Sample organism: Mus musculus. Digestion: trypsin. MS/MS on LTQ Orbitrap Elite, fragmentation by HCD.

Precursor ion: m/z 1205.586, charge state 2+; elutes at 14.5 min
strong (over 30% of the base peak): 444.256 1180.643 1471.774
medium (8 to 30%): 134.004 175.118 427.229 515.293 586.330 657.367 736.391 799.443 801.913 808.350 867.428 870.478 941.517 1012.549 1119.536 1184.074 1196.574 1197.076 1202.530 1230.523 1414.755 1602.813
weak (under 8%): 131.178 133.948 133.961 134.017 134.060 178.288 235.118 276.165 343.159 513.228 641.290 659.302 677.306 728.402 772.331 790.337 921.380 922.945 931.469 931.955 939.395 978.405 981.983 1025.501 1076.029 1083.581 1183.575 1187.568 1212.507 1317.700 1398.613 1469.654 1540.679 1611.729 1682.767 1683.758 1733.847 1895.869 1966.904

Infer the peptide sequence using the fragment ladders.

Taking the precursor at m/z 1205.586 with its charge of 2+, we get a neutral mass of 2409.157 Da.

The y-ion series, read from the C-terminus, with a start of 19.018 (water plus a proton):
y1 175.118: +156.100 = R
y2 276.165: +101.047 = T
y4 444.256: +168.091 = a mass that would fit A + P
y5 515.293: +71.037 = A
y6 586.330: +71.037 = A
y7 657.367: +71.037 = A
y8 728.402: +71.035 = A
y9 799.443: +71.041 = A
y10 870.478: +71.035 = A
y11 941.517: +71.039 = A
y12 1012.549: +71.032 = A
y13 1083.581: +71.032 = A
y14 1180.643: +97.062 = P
y15 1317.700: +137.057 = H
y16 1414.755: +97.055 = P
y17 1471.774: +57.019 = G
y18 1602.813: +131.039 = M
y19 1733.847: +131.034 = M
Last y -> MH+ (whole peptide): 676.32 = a gap that this step does not resolve

b fragments, read from the N-terminus, starting with one proton (1.007):
b? 677.306: +676.299 = a gap that this step does not resolve
b? 808.350: +131.044 = M
b? 939.395: +131.045 = M
b? 1230.523: +291.128 = a mass that would fit Q + Y
b? 1398.613: +168.090 = a mass that would fit A + P
b? 1469.654: +71.041 = A
b? 1540.679: +71.025 = A
b? 1611.729: +71.050 = A
b? 1682.767: +71.038 = A
b? 1895.869: +213.102 = a mass that would fit N + V
b? 1966.904: +71.035 = A

Combined: (676.299 Da)MMGPHPAAAAAAAAA(168.091 Da)TR. These steps give only the mass of each gap.

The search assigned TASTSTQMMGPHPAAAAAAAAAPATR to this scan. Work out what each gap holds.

676.299: TASTSTQ, 676.303 by calculation
168.091: PA, 168.090 by calculation
The peptide's calculated mass is 2409.153 Da.

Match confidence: 99%
Annotated peaks:
ion	m/z
y1+	175.118
internal PH	235.118
y2+	276.165
b4-H2O+	343.159
y4-NH3+	427.229
y4+	444.256
y5+	515.293
y6+	586.330
y7+	657.367
b7-H2O+	659.302
b7+	677.306
y8+	728.402
y17++	736.391
b8-H2O+	790.337
y9+	799.443
y18++	801.913
b8+	808.350
y19++	867.428
y10+	870.478
b9-H2O+	921.380
y20-NH3++	922.945
y20++	931.469
b9+	939.395
y11+	941.517
b10-H2O+	978.405
y21++	981.983
y12+	1012.549
y22++	1025.501
y23++	1076.029
y13+	1083.581
y24++	1119.536
y14+	1180.643
precursor-H2O++	1196.574
precursor-NH3++	1197.076
a12+	1202.530
b12-H2O+	1212.507
b12+	1230.523
y15+	1317.700
b14+	1398.613
y16+	1414.755
b15+	1469.654
y17+	1471.774
b16+	1540.679
y18+	1602.813
b17+	1611.729
b18+	1682.767
b18+ M+1	1683.758
y19+	1733.847
b21+	1895.869
b22+	1966.904